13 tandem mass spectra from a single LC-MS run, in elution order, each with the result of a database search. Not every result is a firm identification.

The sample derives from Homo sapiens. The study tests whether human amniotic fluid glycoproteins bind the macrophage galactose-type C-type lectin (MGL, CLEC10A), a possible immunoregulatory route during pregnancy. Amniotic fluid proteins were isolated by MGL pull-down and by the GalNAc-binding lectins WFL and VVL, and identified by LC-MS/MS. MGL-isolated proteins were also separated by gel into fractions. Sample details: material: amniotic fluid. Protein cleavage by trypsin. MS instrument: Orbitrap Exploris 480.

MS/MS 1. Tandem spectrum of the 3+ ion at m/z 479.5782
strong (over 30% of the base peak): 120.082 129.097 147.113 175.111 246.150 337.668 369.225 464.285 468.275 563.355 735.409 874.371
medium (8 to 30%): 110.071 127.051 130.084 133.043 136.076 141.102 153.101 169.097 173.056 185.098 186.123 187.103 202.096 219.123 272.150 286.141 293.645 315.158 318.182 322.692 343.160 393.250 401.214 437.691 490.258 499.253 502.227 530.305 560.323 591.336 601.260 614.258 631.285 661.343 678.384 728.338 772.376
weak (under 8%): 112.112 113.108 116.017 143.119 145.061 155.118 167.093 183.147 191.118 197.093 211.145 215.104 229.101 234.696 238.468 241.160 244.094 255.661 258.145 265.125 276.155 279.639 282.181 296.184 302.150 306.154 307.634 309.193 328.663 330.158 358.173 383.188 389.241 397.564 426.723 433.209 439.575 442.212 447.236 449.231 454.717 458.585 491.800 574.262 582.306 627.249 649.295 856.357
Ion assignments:
* 120.082 = Imm-F
* 130.084 = y1-NH3
* 133.043 = a1
* 147.113 = y1
* 244.094 = int. DGA
* 282.181 = y5++
* 286.141 = int. DVA
* 307.634 = b5-NH3++
* 318.182 = int. VAF
* 343.160 = int. AGDV
* 358.173 = int. K(cam)DG
* 393.250 = y3
* 433.209 = int. DVAF
* 437.691 = b8++
* 442.212 = b3-NH3
* 464.285 = y4
* 563.355 = y5
* 574.262 = b4
* 582.306 = y11++
* 614.258 = b5-NH3
* 631.285 = b5
* 678.384 = y6
* 735.409 = y7
* 856.357 = b8-H2O
* 874.371 = b8
Shortlist:
#1 C(cam)LK(cam)DGAGDVAFVK [0.55]
#2 (cam)-C(cam)LKDGAGDVAFVK [0.15]
#3 C(cam)LKD(cam)GAGDVAFVK [0.05]
#4 something unlisted [0.25]
Positional isomers that this scan does not fully resolve.

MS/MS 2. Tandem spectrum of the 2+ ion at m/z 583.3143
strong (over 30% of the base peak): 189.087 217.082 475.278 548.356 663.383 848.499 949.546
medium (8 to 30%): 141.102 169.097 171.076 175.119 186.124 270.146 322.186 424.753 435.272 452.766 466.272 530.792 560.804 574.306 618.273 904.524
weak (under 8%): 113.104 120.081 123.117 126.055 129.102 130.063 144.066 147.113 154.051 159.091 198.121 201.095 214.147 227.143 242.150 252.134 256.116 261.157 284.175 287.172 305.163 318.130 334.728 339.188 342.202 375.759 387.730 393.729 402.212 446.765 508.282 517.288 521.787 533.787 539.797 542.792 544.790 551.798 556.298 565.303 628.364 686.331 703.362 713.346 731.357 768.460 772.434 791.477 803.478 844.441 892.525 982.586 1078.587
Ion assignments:
* 120.081 = Imm-F
* 175.119 = y1
* 189.087 = a2
* 217.082 = b2
* 287.172 = int. TK(cam)
* 305.163 = y2-NH3
* 318.130 = b3
* 322.186 = y2
* 342.202 = int. DLL
* 424.753 = y6++
* 435.272 = y3
* 466.272 = y7-H2O++
* 475.278 = y7++
* 530.792 = y8-H2O++
* 539.797 = y8++
* 548.356 = y4
* 574.306 = precursor-H2O++
* 618.273 = b5
* 663.383 = y5
* 703.362 = a6
* 713.346 = b6-H2O
* 731.357 = b6
* 844.441 = b7
* 848.499 = y6
* 949.546 = y7
* 1078.587 = y8
Shortlist:
#1 SETK(cam)DLLFR [0.75]
#2 something unlisted [0.25]

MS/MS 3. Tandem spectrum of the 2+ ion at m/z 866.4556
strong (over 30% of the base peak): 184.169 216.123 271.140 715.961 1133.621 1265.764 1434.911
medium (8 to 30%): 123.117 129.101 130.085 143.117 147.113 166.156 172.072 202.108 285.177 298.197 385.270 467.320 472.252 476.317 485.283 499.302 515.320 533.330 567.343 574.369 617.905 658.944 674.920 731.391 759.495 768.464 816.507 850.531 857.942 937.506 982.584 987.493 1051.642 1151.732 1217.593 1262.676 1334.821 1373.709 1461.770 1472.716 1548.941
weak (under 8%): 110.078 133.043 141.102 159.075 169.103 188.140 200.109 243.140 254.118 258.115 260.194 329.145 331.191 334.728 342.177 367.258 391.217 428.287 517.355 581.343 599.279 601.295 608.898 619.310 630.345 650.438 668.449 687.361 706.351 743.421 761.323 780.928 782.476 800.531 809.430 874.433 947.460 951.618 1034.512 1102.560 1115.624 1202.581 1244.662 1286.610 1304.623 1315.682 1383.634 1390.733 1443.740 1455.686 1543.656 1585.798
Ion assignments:
* 130.085 = y1-NH3
* 147.113 = y1
* 172.072 = b2
* 260.194 = y2
* 271.140 = b3
* 329.145 = int. AQE
* 342.177 = b4
* 428.287 = y4
* 515.320 = y5
* 599.279 = b6
* 630.345 = y6
* 687.361 = y12-NH3++
* 706.351 = int. PVH(cam)LDS
* 731.391 = y13++
* 780.928 = y14++
* 809.430 = y15++
* 857.942 = precursor-NH3++
* 937.506 = y8
* 1102.560 = b10
* 1115.624 = y10-H2O
* 1217.593 = b11
* 1244.662 = y11-H2O
* 1262.676 = y11
* 1286.610 = b12-H2O
* 1304.623 = b12
* 1373.709 = y12-NH3
* 1390.733 = y12
* 1455.686 = b14-NH3
* 1461.770 = y13
* 1472.716 = b14
* 1585.798 = b15
Shortlist:
#1 NGVAQEPVH(cam)LDSPAIK [0.75]
#2 something unlisted [0.25]

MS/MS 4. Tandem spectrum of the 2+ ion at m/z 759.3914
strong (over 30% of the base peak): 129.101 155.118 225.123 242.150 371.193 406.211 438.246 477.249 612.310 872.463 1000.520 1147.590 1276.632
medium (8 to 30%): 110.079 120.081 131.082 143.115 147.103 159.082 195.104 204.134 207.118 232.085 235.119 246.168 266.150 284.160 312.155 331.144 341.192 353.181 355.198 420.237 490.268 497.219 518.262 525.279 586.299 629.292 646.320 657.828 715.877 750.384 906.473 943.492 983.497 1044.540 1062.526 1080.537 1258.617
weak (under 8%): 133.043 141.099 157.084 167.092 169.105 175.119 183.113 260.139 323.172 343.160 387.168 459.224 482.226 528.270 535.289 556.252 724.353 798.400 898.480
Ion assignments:
* 120.081 = Imm-F
* 129.101 = y1-H2O
* 204.134 = y2
* 225.123 = b2-NH3
* 235.119 = int. PH
* 242.150 = b2
* 341.192 = y3
* 353.181 = b3-H2O
* 371.193 = b3
* 420.237 = y4-H2O
* 438.246 = y4
* 490.268 = a4
* 518.262 = b4
* 525.279 = y5
* 612.310 = y6
* 629.292 = b5-NH3
* 646.320 = b5
* 657.828 = b11++
* 750.384 = precursor-H2O++
* 872.463 = y8
* 906.473 = b7
* 983.497 = y9-NH3
* 1000.520 = y9
* 1062.526 = b9-H2O
* 1080.537 = b9
* 1147.590 = y10
* 1258.617 = y11-H2O
* 1276.632 = y11
Shortlist:
#1 (+26)-SKEFQLFSSPHGK [0.70]
#2 something unlisted [0.30]

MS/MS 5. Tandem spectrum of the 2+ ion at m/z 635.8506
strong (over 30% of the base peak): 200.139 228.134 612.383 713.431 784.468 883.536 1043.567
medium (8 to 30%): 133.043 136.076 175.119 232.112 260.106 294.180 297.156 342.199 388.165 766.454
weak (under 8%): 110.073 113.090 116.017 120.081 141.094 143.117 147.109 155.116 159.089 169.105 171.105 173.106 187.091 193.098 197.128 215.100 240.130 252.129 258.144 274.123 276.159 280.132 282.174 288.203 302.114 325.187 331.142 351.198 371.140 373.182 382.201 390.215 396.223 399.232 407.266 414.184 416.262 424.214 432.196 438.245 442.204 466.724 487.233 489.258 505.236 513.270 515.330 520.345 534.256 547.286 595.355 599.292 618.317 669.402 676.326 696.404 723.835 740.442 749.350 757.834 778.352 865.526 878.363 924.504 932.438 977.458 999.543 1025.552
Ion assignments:
* 133.043 = Imm-C(cam)
* 175.119 = y1
* 197.128 = int. PV
* 200.139 = a2
* 228.134 = b2
* 232.112 = int. C(cam)V-CO
* 260.106 = int. C(cam)V
* 274.123 = int. LC(cam)
* 288.203 = y2
* 325.187 = int. PVQ
* 331.142 = int. C(cam)VA
* 388.165 = b3
* 399.232 = y3-NH3
* 416.262 = y3
* 487.233 = b4
* 515.330 = y4
* 595.355 = y5-NH3
* 612.383 = y5
* 696.404 = y6-NH3
* 713.431 = y6
* 766.454 = y7-H2O
* 784.468 = y7
* 865.526 = y8-H2O
* 883.536 = y8
* 1025.552 = y9-H2O
* 1043.567 = y9
Shortlist:
#1 (cam)-GLC(cam)VATPVQLR [0.65]
#2 something unlisted [0.35]

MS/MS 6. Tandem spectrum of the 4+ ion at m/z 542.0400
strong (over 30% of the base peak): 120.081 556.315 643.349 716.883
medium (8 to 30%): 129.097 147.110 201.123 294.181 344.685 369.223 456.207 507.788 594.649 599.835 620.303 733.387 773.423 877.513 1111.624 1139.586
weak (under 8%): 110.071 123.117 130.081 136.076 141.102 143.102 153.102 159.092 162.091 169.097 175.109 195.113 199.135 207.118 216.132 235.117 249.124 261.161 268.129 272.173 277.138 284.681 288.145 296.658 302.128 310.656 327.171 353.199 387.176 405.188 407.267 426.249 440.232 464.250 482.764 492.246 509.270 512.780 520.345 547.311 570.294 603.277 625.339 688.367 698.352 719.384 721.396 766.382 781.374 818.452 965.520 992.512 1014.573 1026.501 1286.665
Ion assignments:
* 110.071 = Imm-H
* 120.081 = Imm-F
* 216.132 = b2
* 235.117 = int. PH
* 261.161 = int. LF
* 294.181 = y2
* 310.656 = b5++
* 407.267 = y3
* 464.250 = a4
* 492.246 = b4
* 507.788 = y8++
* 520.345 = y4
* 547.311 = y9-H2O++
* 556.315 = y9++
* 599.835 = y10++
* 603.277 = b5-NH3
* 620.303 = b5
* 643.349 = y11++
* 716.883 = y12++
* 733.387 = b6
* 773.423 = y13++
* 877.513 = y7
* 1014.573 = y8
* 1111.624 = y9
Shortlist:
#1 SKEFQLFSSPHGK(cam)DLLFK [0.60]
#2 SKEFQLFSSPHGKD(cam)LLFK [0.10]
#3 something unlisted [0.30]
Positional isomers that this scan does not fully resolve.

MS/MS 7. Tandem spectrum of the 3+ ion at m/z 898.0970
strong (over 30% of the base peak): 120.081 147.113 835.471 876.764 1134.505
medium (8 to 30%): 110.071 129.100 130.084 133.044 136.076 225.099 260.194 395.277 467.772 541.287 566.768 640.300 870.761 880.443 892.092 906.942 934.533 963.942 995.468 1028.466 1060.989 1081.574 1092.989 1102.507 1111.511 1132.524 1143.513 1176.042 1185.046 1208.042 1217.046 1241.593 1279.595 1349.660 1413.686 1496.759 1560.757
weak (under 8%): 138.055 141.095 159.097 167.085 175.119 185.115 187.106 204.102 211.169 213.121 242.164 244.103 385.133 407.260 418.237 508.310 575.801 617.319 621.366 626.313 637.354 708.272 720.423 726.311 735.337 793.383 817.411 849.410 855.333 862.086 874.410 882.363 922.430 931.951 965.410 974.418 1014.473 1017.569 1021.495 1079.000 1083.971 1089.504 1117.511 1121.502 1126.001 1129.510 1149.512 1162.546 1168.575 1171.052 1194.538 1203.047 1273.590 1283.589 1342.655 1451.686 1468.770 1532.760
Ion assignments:
* 110.071 = Imm-H
* 120.081 = Imm-F
* 130.084 = y1-NH3
* 133.044 = Imm-C(cam)
* 147.113 = y1
* 260.194 = y2
* 395.277 = b3
* 407.260 = y3
* 418.237 = b7++
* 467.772 = b8++
* 508.310 = y4
* 541.287 = b9++
* 566.768 = y9++
* 621.366 = b5
* 637.354 = y5
* 640.300 = y10++
* 835.471 = b7
* 849.410 = b14++
* 876.764 = precursor-CH4SO+++
* 880.443 = y7
* 892.092 = precursor-H2O+++
* 934.533 = b8
* 963.942 = b16++
* 995.468 = y8
* 1017.569 = b9-CH4SO
* 1028.466 = b17++
* 1081.574 = b9
* 1083.971 = b18-H2O++
* 1092.989 = b18++
* 1117.511 = y19-CH4SO++
* 1132.524 = y9
* 1134.505 = b19-H2O++
* 1143.513 = b19++
* 1149.512 = y19++
* 1208.042 = b20-H2O++
* 1217.046 = b20++
* 1241.593 = b10
* 1273.590 = b21++
* 1279.595 = y10
* 1342.655 = b11
* 1413.686 = b12
* 1451.686 = y12
* 1496.759 = b13-CH4SO
* 1532.760 = a13
* 1560.757 = b13
Shortlist:
#1 (+26)-LVRPEVDVM(ox)C(cam)TAFHDNEETFLK [0.65]
#2 something unlisted [0.35]

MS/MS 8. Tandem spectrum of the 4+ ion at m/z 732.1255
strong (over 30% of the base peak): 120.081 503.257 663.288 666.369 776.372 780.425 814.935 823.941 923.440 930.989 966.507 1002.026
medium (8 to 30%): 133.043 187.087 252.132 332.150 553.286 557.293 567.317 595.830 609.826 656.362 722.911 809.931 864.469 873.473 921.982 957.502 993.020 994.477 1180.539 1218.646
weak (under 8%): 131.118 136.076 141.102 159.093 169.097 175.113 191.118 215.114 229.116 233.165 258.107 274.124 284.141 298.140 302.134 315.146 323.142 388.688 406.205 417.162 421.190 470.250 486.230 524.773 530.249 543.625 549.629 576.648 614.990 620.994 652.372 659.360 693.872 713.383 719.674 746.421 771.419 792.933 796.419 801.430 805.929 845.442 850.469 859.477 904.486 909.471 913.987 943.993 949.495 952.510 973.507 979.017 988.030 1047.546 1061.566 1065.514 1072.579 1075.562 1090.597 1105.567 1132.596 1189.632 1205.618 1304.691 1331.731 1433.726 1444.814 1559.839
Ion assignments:
* 120.081 = Imm-F
* 133.043 = Imm-C(cam)
* 229.116 = int. EV
* 252.132 = y5++
* 258.107 = int. DAA
* 274.124 = int. IC(cam)
* 302.134 = int. DSV
* 323.142 = y6-H2O++
* 332.150 = y6++
* 388.688 = y7++
* 406.205 = y4
* 417.162 = int. DSVD
* 421.190 = int. FIC(cam)
* 486.230 = y5-NH3
* 503.257 = y5
* 524.773 = b9++
* 549.629 = b15+++
* 553.286 = b10++
* 557.293 = b4
* 609.826 = b11++
* 620.994 = b17+++
* 656.362 = b5
* 663.288 = y6
* 666.369 = b12++
* 713.383 = b6
* 722.911 = b13++
* 771.419 = b14-H2O++
* 776.372 = y7
* 780.425 = b14++
* 796.419 = b7-H2O
* 814.935 = b15-H2O++
* 823.941 = b15++
* 864.469 = b16-H2O++
* 873.473 = b16++
* 921.982 = b17-H2O++
* 923.440 = y8
* 930.989 = b17++
* 957.502 = b18-H2O++
* 966.507 = b18++
* 993.020 = b19-H2O++
* 994.477 = y9
* 1002.026 = b19++
* 1065.514 = y10
* 1075.562 = b20++
* 1105.567 = b10
* 1180.539 = y11
* 1218.646 = b11
* 1331.731 = b12
* 1444.814 = b13
* 1559.839 = b14
Shortlist:
#1 LEK(cam)EVGTPHGIILDSVDAAFIC(cam)PGSSR [0.45]
#2 LE(cam)KEVGTPHGIILDSVDAAFIC(cam)PGSSR [0.10]
#3 LEKE(cam)VGTPHGIILDSVDAAFIC(cam)PGSSR [0.10]
#4 something unlisted [0.35]
Positional isomers that this scan does not fully resolve.

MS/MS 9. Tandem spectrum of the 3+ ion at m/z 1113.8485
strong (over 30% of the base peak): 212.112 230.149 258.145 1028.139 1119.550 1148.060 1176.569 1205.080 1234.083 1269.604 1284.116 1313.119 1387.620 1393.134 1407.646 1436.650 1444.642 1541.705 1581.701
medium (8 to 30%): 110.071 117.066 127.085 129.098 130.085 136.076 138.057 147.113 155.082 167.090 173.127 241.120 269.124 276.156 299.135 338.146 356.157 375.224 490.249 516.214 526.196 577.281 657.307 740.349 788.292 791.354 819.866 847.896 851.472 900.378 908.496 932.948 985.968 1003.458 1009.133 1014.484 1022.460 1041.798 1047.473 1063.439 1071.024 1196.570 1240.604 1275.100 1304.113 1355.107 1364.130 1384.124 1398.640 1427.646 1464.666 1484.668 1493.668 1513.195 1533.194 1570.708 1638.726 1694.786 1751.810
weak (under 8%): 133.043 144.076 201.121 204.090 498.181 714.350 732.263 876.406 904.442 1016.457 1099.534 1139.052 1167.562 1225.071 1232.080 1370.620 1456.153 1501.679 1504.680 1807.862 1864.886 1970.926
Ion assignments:
* 110.071 = Imm-H
* 117.066 = a1
* 127.085 = int. GP-CO
* 130.085 = y1-NH3
* 133.043 = Imm-C(cam)
* 136.076 = Imm-Y
* 147.113 = y1
* 155.082 = int. GP
* 230.149 = a2
* 258.145 = b2
* 269.124 = int. GPN
* 276.156 = y2
* 299.135 = int. PNS
* 356.157 = int. GPNS
* 375.224 = y3
* 490.249 = y4
* 577.281 = y5
* 740.349 = y6
* 791.354 = y13++
* 847.896 = y14++
* 900.378 = y7
* 904.442 = y15++
* 985.968 = y16++
* 1009.133 = y27+++
* 1028.139 = y28+++
* 1063.439 = y8
* 1071.024 = y18++
* 1119.550 = y19++
* 1139.052 = b22++
* 1148.060 = y20++
* 1196.570 = y21-NH3++
* 1205.080 = y21++
* 1232.080 = y22-NH3++
* 1240.604 = y22++
* 1275.100 = y23-H2O++
* 1284.116 = y23++
* 1364.130 = y24++
* 1387.620 = y11
* 1398.640 = y25-H2O++
* 1407.646 = y25++
* 1444.642 = y12
* 1456.153 = y26-NH3++
* 1464.666 = y26++
* 1504.680 = y27-NH3++
* 1513.195 = y27++
* 1533.194 = y28-NH3++
* 1541.705 = y28++
* 1581.701 = y13
* 1694.786 = y14
* 1807.862 = y15
* 1970.926 = y16
Shortlist:
#1 (cam)-SLGPNSC(cam)SANGPGLYLIHGPNLYC(cam)YSDVEK [0.30]
#2 something unlisted [0.70]

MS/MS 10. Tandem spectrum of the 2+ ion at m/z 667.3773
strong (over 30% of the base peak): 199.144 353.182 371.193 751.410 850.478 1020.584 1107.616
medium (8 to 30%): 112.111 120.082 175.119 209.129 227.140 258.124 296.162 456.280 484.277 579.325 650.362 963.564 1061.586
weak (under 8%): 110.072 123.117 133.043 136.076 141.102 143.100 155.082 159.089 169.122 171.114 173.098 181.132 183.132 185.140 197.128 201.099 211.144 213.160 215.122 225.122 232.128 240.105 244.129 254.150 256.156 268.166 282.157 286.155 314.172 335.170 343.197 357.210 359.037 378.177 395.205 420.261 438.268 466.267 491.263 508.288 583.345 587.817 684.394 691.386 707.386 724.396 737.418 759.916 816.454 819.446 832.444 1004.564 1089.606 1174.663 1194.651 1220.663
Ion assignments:
* 112.111 = a1
* 136.076 = Imm-Y
* 171.114 = int. GL
* 175.119 = y1
* 199.144 = a2
* 209.129 = b2-H2O
* 213.160 = int. LV
* 227.140 = b2
* 244.129 = int. TAA
* 296.162 = b3-H2O
* 314.172 = b3
* 343.197 = a4
* 353.182 = b4-H2O
* 371.193 = b4
* 378.177 = y3-NH3
* 395.205 = y3
* 456.280 = a5
* 466.267 = b5-H2O
* 484.277 = b5
* 491.263 = y4-NH3
* 508.288 = y4
* 579.325 = y5
* 583.345 = b6
* 650.362 = y6
* 684.394 = b7
* 737.418 = b8-H2O
* 751.410 = y7
* 850.478 = y8
* 963.564 = y9
* 1020.584 = y10
* 1089.606 = y11-H2O
* 1107.616 = y11
* 1194.651 = y12
Shortlist:
#1 (+26)-LSSGLVTAALYGR [0.85]
#2 something unlisted [0.15]
Mass error: -0.1 ppm | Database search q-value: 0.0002 | From protein: Biotinidase (BTD, P43251) | Stretches of unproven order: Y11-G12

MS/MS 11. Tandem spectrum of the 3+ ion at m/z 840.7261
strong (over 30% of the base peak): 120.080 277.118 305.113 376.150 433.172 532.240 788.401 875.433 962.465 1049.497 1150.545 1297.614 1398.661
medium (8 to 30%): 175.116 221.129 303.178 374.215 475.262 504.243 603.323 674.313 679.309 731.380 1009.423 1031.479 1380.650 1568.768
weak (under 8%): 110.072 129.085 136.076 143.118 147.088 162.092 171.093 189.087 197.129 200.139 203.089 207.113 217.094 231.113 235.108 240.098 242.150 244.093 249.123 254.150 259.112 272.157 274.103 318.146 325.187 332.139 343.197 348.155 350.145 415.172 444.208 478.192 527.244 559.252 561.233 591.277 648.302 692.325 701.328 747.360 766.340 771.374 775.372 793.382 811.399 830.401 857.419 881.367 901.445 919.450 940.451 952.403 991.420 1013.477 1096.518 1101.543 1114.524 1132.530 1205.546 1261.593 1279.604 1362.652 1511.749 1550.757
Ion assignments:
* 120.080 = Imm-F
* 136.076 = Imm-Y
* 189.087 = int. TS
* 207.113 = int. YA-CO
* 221.129 = int. TF-CO
* 231.113 = int. TF-H2O
* 235.108 = int. YA
* 242.150 = int. AGL
* 244.093 = int. DAG
* 249.123 = int. TF
* 274.103 = int. SDA
* 277.118 = a2
* 303.178 = y2
* 305.113 = b2
* 343.197 = int. AGLT
* 348.155 = a3
* 374.215 = y3
* 376.150 = b3
* 433.172 = b4
* 475.262 = y4
* 504.243 = a5
* 532.240 = b5
* 603.323 = y5
* 679.309 = b6
* 731.380 = y6
* 766.340 = b7
* 771.374 = y7-NH3
* 788.401 = y7
* 811.399 = y16-H2O++
* 857.419 = y8-H2O
* 875.433 = y8
* 881.367 = b8
* 952.403 = b9
* 962.465 = y9
* 991.420 = b10-H2O
* 1009.423 = b10
* 1031.479 = y10-H2O
* 1049.497 = y10
* 1132.530 = y11-H2O
* 1150.545 = y11
* 1205.546 = b12-H2O
* 1279.604 = y12-H2O
* 1297.614 = y12
* 1380.650 = y13-H2O
* 1398.661 = y13
* 1511.749 = y14
* 1550.757 = y15-H2O
* 1568.768 = y15
Shortlist:
#1 (+26)-DYAGVFSDAGLTFTSSSGQQTAQR [0.85]
#2 something unlisted [0.15]
Mass error: +0.0 ppm | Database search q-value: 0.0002 | From protein: Complement C3 (C3, P01024) | Stretches of unproven order: D1-Y2, Q23-R24

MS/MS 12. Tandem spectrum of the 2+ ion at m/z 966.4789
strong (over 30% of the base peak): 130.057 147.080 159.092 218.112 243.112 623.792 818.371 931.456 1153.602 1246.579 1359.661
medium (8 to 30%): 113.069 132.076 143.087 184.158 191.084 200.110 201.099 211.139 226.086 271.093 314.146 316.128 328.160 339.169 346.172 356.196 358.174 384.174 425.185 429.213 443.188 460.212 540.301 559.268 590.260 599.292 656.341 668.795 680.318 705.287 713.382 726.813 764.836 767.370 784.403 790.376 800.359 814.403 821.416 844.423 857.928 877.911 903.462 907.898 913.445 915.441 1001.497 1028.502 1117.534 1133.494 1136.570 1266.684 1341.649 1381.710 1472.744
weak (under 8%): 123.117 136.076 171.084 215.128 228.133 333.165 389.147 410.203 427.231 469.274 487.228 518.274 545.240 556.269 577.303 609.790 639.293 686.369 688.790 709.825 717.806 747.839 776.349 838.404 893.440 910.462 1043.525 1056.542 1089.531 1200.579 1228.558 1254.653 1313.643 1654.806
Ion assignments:
* 159.092 = Imm-W
* 191.084 = a2
* 218.112 = y2
* 314.146 = int. NQA
* 328.160 = y3-H2O
* 346.172 = y3
* 427.231 = int. LNQA
* 429.213 = int. IWE
* 443.188 = y4-NH3
* 460.212 = y4
* 469.274 = int. LLNQ
* 556.269 = y5-NH3
* 559.268 = b10++
* 590.260 = b6
* 623.792 = b11++
* 705.287 = b7
* 790.376 = a8
* 800.359 = b8-H2O
* 818.371 = b8
* 857.928 = b15++
* 893.440 = b16++
* 903.462 = a9
* 913.445 = b9-H2O
* 931.456 = b9
* 1001.497 = y8
* 1117.534 = b10
* 1228.558 = b11-H2O
* 1246.579 = b11
* 1341.649 = b12-H2O
* 1359.661 = b12
* 1472.744 = b13
Shortlist:
#1 SMGGKEDLIWELLNQAQ [0.99]
Mass error: -1.4 ppm | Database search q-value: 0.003 | From protein: Serotransferrin (TF, P02787) | Stretches of unproven order: S1-E6

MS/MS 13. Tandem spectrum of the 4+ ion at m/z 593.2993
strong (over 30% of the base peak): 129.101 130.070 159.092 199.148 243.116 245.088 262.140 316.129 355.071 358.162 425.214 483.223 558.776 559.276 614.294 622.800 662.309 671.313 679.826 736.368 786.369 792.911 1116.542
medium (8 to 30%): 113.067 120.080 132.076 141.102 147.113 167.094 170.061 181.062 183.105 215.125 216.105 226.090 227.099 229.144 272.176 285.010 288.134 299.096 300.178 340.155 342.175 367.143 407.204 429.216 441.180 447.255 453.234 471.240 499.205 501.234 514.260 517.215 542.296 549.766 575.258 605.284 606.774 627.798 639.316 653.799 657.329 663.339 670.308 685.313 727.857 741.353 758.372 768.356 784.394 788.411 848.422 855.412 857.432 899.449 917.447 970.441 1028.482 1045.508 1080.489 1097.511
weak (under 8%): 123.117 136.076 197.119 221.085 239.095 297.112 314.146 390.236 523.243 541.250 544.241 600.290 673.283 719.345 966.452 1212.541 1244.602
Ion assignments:
* 120.080 = Imm-F
* 129.101 = y1-H2O
* 147.113 = y1
* 159.092 = Imm-W
* 215.125 = y4-H2O++
* 262.140 = y2
* 288.134 = int. WE-CO
* 314.146 = int. NQA
* 316.129 = int. WE
* 340.155 = b3-H2O
* 358.162 = b3
* 390.236 = y3
* 429.216 = int. IWE
* 447.255 = y4
* 453.234 = b4-H2O
* 471.240 = b4
* 542.296 = int. LIWE
* 549.766 = y9-H2O++
* 558.776 = y9++
* 614.294 = y10-NH3++
* 622.800 = y10++
* 639.316 = b5-H2O
* 657.329 = b5
* 671.313 = y11-NH3++
* 679.826 = y11++
* 727.857 = y12-NH3++
* 736.368 = y12++
* 758.372 = a6
* 768.356 = b6-H2O
* 784.394 = y13-NH3++
* 786.369 = b6
* 788.411 = y6
* 792.911 = y13++
* 848.422 = y14-H2O++
* 857.432 = y14++
* 899.449 = b7
* 917.447 = y7
* 1028.482 = y8-NH3
* 1045.508 = y8
* 1116.542 = y9
* 1244.602 = y10
Shortlist:
#1 EDLIWELLNQAQEH(cam)FGKDK [0.70]
#2 something unlisted [0.30]